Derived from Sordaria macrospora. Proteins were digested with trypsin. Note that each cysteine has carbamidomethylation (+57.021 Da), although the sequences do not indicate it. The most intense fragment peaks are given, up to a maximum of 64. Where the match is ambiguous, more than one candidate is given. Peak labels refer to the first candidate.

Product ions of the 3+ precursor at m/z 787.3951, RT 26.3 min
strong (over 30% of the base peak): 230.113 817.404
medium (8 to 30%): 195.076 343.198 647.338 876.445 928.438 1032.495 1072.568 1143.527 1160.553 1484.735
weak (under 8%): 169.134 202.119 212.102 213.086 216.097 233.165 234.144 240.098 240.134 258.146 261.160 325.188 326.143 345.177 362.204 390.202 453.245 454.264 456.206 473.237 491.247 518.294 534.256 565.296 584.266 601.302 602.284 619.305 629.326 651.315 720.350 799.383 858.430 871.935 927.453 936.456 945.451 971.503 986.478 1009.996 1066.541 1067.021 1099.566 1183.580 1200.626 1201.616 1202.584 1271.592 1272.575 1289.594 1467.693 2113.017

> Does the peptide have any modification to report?
No, there is none to report.

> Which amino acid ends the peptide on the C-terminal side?
It is lysine (K).

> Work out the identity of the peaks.
y2 (234.144); y3 (362.204); y4 (491.247); y6 (720.350); y7 (817.404); y8(2+) (473.237); y9 (1032.495); y10 (1160.553); y13 (1484.735); b2 (230.113); b3 (343.198); b5 (619.305); b7 (876.445); b9 (1072.568); b10 (1200.626); y3-NH3 (345.177); y8-H2O (927.453); y8-NH3 (928.438); y10-NH3 (1143.527); y11-NH3 (1271.592); y13-NH3 (1467.693); b2-H2O (212.102); b2-NH3 (213.086); b3-H2O (325.188); b5-H2O (601.302); b5-NH3 (602.284); b7-H2O (858.430); a2 (202.119); QS internal (216.097); LF-CO internal (233.165); EK-H2O internal (240.134); EK internal (258.146); LF internal (261.160); LFE internal (390.202); PVQQ internal (453.245); KEPV internal (454.264); PTQE internal (456.206); LFEK internal (518.294); FEKE internal (534.256); PTQEQ internal (584.266)

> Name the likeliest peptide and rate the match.
TQLFEKEPVQQSQPTQEQSK 99%

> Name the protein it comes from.
FCP1 homology domain-containing protein (SMACR_04646, A0A8S8ZE86), residues 67 to 86.

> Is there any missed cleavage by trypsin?
Total missed: 1 (after K6).

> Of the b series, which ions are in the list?
b2, b3, b5, b7, b9 and b10.

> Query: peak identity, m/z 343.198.
The peak at m/z 343.198 belongs to b3, i.e. the first 3 residues (TQL), charge 1+.